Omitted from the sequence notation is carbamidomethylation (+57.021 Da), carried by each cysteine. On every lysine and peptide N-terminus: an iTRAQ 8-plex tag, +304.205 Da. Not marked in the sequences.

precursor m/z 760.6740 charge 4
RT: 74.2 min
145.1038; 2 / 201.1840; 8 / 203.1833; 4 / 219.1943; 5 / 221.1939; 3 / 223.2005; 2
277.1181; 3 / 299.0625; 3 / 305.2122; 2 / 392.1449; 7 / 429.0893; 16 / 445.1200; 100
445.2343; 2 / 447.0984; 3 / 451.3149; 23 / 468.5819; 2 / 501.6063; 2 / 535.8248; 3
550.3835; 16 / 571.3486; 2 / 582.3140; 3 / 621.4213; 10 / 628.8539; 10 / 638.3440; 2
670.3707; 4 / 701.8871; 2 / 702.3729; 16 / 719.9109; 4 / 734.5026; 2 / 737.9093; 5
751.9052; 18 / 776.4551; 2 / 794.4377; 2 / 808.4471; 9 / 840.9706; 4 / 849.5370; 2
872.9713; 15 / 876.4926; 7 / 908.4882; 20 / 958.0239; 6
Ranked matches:
1. GFEKADM(ox)VIEAVFEDLAVK | 0.99
Theoretical neutral mass: 3038.6766 Da
Share of listed intensity explained: 48%
Bonds covered: 16 of 18
From protein: Trifunctional enzyme subunit alpha, mitochondrial (Hadha, Q64428)
Residues: 437-455
Peaks accounted for: 277.1181 (int. FE); 305.2122 (tag ion); 392.1449 (int. FED); 451.3149 (y1); 535.8248 (b4^2); 550.3835 (y2); 571.3486 (b5^2); 621.4213 (y3); 628.8539 (b6^2); 638.3440 (b3); 670.3707 (y18^4); 702.3729 (b7^2); 734.5026 (y4); 751.9052 (b8^2); 808.4471 (b9^2); 849.5370 (y5); 872.9713 (b10^2); 908.4882 (b11^2); 958.0239 (b12^2)

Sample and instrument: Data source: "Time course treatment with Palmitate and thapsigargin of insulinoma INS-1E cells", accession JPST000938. Sample species: Rattus rattus. Recorded for this sample: material: INS-1E insulinoma cells; strain: INS-1E. Protease: trypsin. Fragmentation: HCD; instrument: LTQ Orbitrap Velos.